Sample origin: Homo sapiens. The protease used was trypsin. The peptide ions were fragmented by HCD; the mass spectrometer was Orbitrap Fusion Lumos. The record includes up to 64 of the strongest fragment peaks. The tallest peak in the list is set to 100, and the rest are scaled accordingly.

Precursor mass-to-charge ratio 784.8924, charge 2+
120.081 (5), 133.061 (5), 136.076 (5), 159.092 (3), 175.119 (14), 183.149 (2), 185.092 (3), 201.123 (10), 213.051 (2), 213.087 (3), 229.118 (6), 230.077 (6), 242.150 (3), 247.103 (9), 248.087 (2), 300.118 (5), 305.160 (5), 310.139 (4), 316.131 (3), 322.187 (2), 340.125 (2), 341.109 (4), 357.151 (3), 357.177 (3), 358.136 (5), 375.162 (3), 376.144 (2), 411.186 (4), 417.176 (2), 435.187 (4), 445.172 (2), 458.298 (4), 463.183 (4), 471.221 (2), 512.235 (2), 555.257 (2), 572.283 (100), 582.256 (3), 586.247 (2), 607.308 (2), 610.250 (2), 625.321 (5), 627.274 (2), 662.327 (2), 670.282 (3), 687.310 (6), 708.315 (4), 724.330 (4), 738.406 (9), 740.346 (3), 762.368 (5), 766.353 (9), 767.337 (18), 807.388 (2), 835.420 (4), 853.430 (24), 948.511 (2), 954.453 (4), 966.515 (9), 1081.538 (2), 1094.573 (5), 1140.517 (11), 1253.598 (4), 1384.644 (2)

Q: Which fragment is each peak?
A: y1 (133.061), a2 (201.123), b2 (229.118), y2-NH3 (230.077), y2 (247.103), int PPD (310.139), y3-H2O (357.151), int DLQ (357.177), y3-NH3 (358.136), y3 (375.162), int PPDT (411.186), y4-NH3 (471.221), int PPDTT (512.235), y5-NH3 (586.247), int PPDTTL (625.321), b7 (740.346), b8-H2O (835.420), b8 (853.430), b9-H2O (948.511), b9 (966.515), b10 (1081.538)

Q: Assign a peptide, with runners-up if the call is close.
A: DLPPDTTLLDLQNN
How sure: 0.99

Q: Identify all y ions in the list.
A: y1, y2 and y3.